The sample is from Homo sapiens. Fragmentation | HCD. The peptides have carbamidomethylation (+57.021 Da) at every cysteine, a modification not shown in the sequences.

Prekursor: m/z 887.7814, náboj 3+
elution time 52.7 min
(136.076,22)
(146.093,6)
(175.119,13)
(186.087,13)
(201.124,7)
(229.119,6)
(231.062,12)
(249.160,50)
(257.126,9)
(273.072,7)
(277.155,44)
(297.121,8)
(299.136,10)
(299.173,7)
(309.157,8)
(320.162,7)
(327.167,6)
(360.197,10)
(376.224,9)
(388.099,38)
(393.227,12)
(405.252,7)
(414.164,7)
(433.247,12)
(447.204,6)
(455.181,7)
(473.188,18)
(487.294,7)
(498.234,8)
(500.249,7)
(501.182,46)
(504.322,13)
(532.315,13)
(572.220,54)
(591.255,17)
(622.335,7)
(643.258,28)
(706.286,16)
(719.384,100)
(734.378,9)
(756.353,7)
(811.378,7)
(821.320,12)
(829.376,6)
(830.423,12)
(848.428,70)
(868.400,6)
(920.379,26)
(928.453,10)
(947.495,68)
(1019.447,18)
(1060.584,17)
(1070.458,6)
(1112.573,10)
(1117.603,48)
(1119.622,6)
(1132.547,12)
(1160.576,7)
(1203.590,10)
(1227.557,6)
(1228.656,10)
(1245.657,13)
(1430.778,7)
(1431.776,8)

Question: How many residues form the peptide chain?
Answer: Number of residues: 25.

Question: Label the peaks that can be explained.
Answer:
y1+ 175.119
y3+ 393.227
y5+ 622.335
y6+ 719.384
y6++ 360.197
y7+ 848.428
y8+ 947.495
y9+ 1060.584
y10+ 1117.603
y11+ 1245.657
b2+ 277.155
b3+ 376.224
b4+ 433.247
b5+ 532.315
b7+ 734.378
b11+ 1160.576
y7-H2O+ 830.423
b9-NH3+ 928.453
a2+ 249.160
a4+ 405.252
a5+ 504.322
internal-GQ 186.087
internal-VE-CO 201.124
internal-VE 229.119
internal-QQ 257.126
internal-PNS 299.136
internal-QGL 299.173
internal-PTQ-H2O 309.157
internal-PTQ 327.167
internal-SDPN 414.164
internal-PNSQA 498.234
imm Y 136.076

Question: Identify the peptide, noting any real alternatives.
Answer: YLVGVSDPNSQAGQQGLVEPTQFAR
Match confidence: 0.99
Runners-up: none found

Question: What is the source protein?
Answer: Talin-1 (TLN1, Q9Y490), residues 1445 to 1469.

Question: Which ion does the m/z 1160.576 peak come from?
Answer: At m/z 1160.576 the ion is b11+, which denotes the first 11 residues (YLVGVSDPNSQ), charge 1+.